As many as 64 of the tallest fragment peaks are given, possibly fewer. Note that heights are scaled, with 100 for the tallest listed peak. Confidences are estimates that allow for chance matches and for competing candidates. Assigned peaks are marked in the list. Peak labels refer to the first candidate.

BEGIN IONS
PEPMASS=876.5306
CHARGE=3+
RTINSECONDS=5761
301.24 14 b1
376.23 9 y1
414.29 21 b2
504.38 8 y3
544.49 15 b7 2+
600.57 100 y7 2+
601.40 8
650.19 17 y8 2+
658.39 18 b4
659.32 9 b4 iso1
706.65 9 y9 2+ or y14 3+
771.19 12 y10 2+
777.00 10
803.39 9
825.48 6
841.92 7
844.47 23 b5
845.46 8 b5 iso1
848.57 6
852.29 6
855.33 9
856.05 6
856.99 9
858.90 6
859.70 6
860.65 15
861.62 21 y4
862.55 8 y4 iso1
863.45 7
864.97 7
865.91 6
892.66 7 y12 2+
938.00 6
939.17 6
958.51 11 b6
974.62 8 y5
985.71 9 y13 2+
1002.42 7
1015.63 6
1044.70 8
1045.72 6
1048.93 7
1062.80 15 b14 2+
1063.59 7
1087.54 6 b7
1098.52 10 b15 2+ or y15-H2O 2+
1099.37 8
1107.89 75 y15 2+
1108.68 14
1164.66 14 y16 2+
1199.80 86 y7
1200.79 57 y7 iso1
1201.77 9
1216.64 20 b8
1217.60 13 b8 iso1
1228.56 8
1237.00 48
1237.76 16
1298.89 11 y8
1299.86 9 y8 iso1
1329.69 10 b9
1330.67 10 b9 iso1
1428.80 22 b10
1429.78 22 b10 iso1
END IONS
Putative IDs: {"(tmt)-ALPFWNEEIVPQIK(tmt)AGK(tmt)": "almost certain"}
Theoretical neutral mass: 2626.5455 Da; Error: +9.3 ppm; Bonds covered: 13 of 16; From protein: Phosphoglycerate mutase 2 (PGAM2, P15259); Protein positions: 163-179; Organism: Homo sapiens

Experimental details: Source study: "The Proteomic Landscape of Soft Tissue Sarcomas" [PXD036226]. Biological source: Homo sapiens. The sample: material: formalin-fixed paraffin-embedded tumour tissue; clinical group: soft tissue sarcoma; mixed: 10 sarcoma patient samples plus pooled reference; fraction: high-pH fraction 04. Enzymatic digestion was performed using trypsin. Spectra from Orbitrap Fusion Lumos, fragmentation method CID. Fragment m/z values are accurate only to about 0.5.